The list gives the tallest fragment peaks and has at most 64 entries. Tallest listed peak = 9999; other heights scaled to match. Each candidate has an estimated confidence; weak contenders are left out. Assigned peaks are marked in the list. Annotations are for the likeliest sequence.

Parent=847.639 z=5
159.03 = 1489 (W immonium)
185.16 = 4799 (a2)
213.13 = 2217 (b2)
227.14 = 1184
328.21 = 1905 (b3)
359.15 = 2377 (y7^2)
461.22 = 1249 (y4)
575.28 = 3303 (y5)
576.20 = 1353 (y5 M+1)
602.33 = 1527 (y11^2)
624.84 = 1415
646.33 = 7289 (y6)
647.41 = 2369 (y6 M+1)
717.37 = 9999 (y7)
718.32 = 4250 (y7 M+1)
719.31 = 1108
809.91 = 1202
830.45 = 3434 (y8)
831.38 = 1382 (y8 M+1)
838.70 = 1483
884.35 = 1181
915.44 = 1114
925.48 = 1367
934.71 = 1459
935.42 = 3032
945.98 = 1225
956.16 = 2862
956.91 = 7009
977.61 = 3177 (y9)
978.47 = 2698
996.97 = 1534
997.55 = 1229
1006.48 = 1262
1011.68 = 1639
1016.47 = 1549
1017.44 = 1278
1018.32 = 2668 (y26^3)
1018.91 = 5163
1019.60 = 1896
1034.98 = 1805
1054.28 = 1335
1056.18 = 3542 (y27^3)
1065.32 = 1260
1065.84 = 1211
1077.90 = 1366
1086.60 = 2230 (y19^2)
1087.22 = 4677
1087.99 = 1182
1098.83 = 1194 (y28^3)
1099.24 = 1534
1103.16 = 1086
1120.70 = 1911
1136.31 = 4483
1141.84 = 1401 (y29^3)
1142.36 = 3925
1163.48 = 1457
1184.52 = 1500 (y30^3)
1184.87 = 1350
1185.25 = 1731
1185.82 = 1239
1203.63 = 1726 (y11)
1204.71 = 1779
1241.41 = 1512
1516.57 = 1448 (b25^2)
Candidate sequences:
1. VLDWGLQEQLWPHM[Oxidation]EALRPRPSVYIPEFIAANQSAR (probable, 90%)
Molecular formula: C193H293N53O53S | Bonds covered: 15 of 35 | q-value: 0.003 | Protein: Inositol-3-phosphate synthase 1 (ISYNA1, Q9NPH2) | Organism: Homo sapiens | Precursor neutral mass: 4233.159 Da

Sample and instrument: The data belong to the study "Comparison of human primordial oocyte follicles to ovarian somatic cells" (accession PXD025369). Taxon: Homo sapiens. Sample details: clinical group: ovarian surgery patients. Proteins were subjected to digestion with trypsin. Which instrument and fragmentation? Orbitrap Eclipse and HCD. The fragment scans are low resolution (about ±0.5 m/z).